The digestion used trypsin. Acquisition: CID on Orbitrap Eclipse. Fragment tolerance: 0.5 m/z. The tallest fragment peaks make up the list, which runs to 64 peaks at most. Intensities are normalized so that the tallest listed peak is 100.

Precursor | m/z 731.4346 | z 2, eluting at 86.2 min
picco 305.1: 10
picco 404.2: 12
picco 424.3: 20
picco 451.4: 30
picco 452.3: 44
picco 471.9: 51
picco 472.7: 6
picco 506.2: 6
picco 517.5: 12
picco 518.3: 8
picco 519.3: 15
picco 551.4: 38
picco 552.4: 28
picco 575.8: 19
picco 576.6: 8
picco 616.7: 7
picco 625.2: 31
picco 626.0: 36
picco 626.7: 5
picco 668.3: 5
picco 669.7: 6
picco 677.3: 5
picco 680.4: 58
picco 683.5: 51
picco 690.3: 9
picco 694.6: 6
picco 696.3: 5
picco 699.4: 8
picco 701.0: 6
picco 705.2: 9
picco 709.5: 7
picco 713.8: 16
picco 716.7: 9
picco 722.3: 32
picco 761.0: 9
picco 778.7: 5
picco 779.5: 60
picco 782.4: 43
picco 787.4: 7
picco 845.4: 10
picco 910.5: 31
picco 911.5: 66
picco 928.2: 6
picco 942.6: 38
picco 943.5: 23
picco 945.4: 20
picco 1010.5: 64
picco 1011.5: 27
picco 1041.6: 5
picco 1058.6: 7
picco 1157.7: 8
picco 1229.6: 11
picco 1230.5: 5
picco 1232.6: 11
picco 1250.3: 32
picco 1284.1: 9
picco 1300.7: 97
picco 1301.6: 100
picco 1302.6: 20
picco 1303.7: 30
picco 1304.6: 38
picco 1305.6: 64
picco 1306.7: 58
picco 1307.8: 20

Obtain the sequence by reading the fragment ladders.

The precursor's neutral mass is 1460.855 Da, given m/z 731.4346 and charge 2+.

With water plus a proton (19.018) as the starting point, the y ladder from the C-terminus reads:
y1 451.4: +432.4 = K(+304.21)
y3 683.5: +232.1 = perhaps M + T (order unknown)
y4 782.4: +98.9 = V
y5 911.5: +129.1 = E
y6 1010.5: +99.0 = V
Final y -> MH+: 451.4 = F with the terminal +304.21

b series read N-terminus first; origin at a proton (1.007):
b1 452.3: +451.3 = F with the terminal +304.21
b2 551.4: +99.1 = V
b3 680.4: +129.0 = E
b4 779.5: +99.1 = V
b5 910.5: +131.0 = M
Delta mass, final b ion to full peptide (MH+ minus water): 533.4 = perhaps K(+304.21) + T (order unknown)

From b 910.5, y 451.4 and the neutral mass: 101.0 = T

The peptide that matches is [+304.2071]-FVEVMTK[+304.2071], with a calculated mass of 1460.856 Da.

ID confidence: firm
Assignments:
  424.3 a(1)
  451.4 y(1)
  452.3 b(1)
  551.4 b(2)
  680.4 b(3)
  683.5 y(3)
  722.3 p-H2O 2+
  779.5 b(4)
  782.4 y(4)
  910.5 b(5)
  911.5 y(5)
  1010.5 y(6)
  1011.5 y(6) iso1